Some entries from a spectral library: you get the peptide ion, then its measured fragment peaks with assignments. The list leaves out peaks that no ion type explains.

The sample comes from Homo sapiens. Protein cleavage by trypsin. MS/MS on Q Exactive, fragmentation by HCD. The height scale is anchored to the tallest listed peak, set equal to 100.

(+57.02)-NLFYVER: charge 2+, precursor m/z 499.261
mz=120.081 | I=42 | annotation=immonium F
mz=136.076 | I=14 | annotation=immonium Y
mz=144.077 | I=60 | annotation=a1
mz=158.093 | I=12 | annotation=y1-NH3
mz=172.072 | I=31 | annotation=b1
mz=175.119 | I=53 | annotation=y1
mz=257.161 | I=87 | annotation=a2
mz=268.130 | I=9 | annotation=b2-NH3
mz=283.145 | I=9 | annotation=internal FY-CO
mz=285.156 | I=18 | annotation=b2
mz=287.136 | I=7 | annotation=y2-NH3
mz=304.162 | I=11 | annotation=y2
mz=311.139 | I=10 | annotation=internal FY
mz=386.204 | I=5 | annotation=y3-NH3
mz=403.231 | I=21 | annotation=y3
mz=415.196 | I=6 | annotation=b3-NH3
mz=432.222 | I=17 | annotation=b3
mz=566.294 | I=56 | annotation=y4
mz=713.363 | I=100 | annotation=y5
mz=826.453 | I=6 | annotation=y6
Confidence: 85%

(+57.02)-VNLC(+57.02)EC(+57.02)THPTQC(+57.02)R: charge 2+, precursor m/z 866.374
mz=101.071 | I=2 | annotation=immonium Q
mz=110.072 | I=14 | annotation=immonium H
mz=129.102 | I=100 | annotation=a1
mz=133.043 | I=6 | annotation=immonium C(cam)
mz=158.092 | I=2 | annotation=y1-NH3
mz=175.119 | I=10 | annotation=y1
mz=243.146 | I=2 | annotation=a2
mz=271.140 | I=61 | annotation=b2
mz=335.150 | I=10 | annotation=y2
mz=384.224 | I=24 | annotation=b3
mz=463.207 | I=5 | annotation=y3
mz=544.254 | I=5 | annotation=b4
mz=564.252 | I=4 | annotation=y4
mz=644.283 | I=4 | annotation=y5-NH3
mz=661.309 | I=77 | annotation=y5
mz=673.300 | I=5 | annotation=b5
mz=674.768 | I=2 | annotation=y10++
mz=731.302 | I=5 | annotation=y11++
mz=788.324 | I=6 | annotation=y12++
mz=798.368 | I=16 | annotation=y6
mz=857.857 | I=6 | annotation=prec-NH3++
mz=899.417 | I=8 | annotation=y7
mz=1053.419 | I=4 | annotation=b8-H2O
mz=1059.448 | I=14 | annotation=y8
mz=1188.492 | I=12 | annotation=y9
mz=1348.520 | I=18 | annotation=y10
mz=1461.616 | I=10 | annotation=y11
Confidence: 85%

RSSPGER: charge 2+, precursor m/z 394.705
mz=102.055 | I=12 | annotation=immonium E
mz=112.087 | I=21 | annotation=immonium R-NH3
mz=127.087 | I=16 | annotation=internal PG-CO
mz=155.082 | I=19 | annotation=internal PG
mz=157.097 | I=8 | annotation=internal SP-CO
mz=157.109 | I=11 | annotation=y1-H2O
mz=158.092 | I=29 | annotation=y1-NH3
mz=175.119 | I=91 | annotation=y1
mz=185.091 | I=6 | annotation=internal SP
mz=227.116 | I=6 | annotation=b2-NH3
mz=229.622 | I=49 | annotation=y4++
mz=234.124 | I=5 | annotation=b5-H2O++
mz=264.132 | I=19 | annotation=y5-H2O++
mz=272.125 | I=6 | annotation=internal SSP
mz=273.139 | I=11 | annotation=y5++
mz=284.124 | I=6 | annotation=internal PGE
mz=287.134 | I=5 | annotation=y2-NH3
mz=331.174 | I=12 | annotation=b3
mz=361.183 | I=23 | annotation=y3
mz=385.698 | I=7 | annotation=prec-H2O++
mz=386.192 | I=30 | annotation=prec-NH3++
mz=441.210 | I=12 | annotation=y4-NH3
mz=458.236 | I=100 | annotation=y4
mz=485.247 | I=12 | annotation=b5
mz=545.269 | I=46 | annotation=y5
mz=586.293 | I=12 | annotation=a6
mz=614.290 | I=22 | annotation=b6
mz=632.300 | I=50 | annotation=y6
Confidence: 99%

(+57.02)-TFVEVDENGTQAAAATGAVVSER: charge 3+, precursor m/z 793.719
mz=101.071 | I=17 | annotation=immonium Q
mz=102.055 | I=7 | annotation=immonium E
mz=112.088 | I=3 | annotation=immonium R-NH3
mz=115.087 | I=4 | annotation=internal AA-CO
mz=120.081 | I=23 | annotation=immonium F
mz=131.082 | I=32 | annotation=a1
mz=143.081 | I=10 | annotation=internal AA
mz=158.093 | I=12 | annotation=y1-NH3
mz=159.077 | I=5 | annotation=b1
mz=175.119 | I=25 | annotation=y1
mz=200.103 | I=12 | annotation=internal QA
mz=201.125 | I=11 | annotation=internal VE-CO
mz=212.104 | I=5 | annotation=internal TQ-H2O
mz=214.118 | I=5 | annotation=internal AAA
mz=228.134 | I=4 | annotation=internal GAV
mz=229.118 | I=5 | annotation=internal VE
mz=230.114 | I=11 | annotation=internal TQ
mz=244.092 | I=4 | annotation=internal EN
mz=245.077 | I=3 | annotation=internal DE
mz=271.141 | I=5 | annotation=internal QAA
mz=278.150 | I=99 | annotation=a2
mz=287.136 | I=4 | annotation=y2-NH3
mz=304.160 | I=3 | annotation=y2
mz=306.145 | I=100 | annotation=b2
mz=391.193 | I=29 | annotation=y3
mz=405.213 | I=43 | annotation=b3
mz=490.263 | I=22 | annotation=y4
mz=534.257 | I=37 | annotation=b4
mz=589.332 | I=16 | annotation=y5
mz=633.322 | I=17 | annotation=b5
mz=660.370 | I=18 | annotation=y6
mz=717.391 | I=67 | annotation=y7
mz=748.350 | I=13 | annotation=b6
mz=818.436 | I=51 | annotation=y8
mz=877.388 | I=10 | annotation=b7
mz=889.476 | I=57 | annotation=y9
mz=942.501 | I=3 | annotation=y10-H2O
mz=960.514 | I=55 | annotation=y10
mz=1031.549 | I=31 | annotation=y11
mz=1048.450 | I=8 | annotation=b9
mz=1102.582 | I=24 | annotation=y12
mz=1132.496 | I=4 | annotation=b10-NH3
Confidence: 90%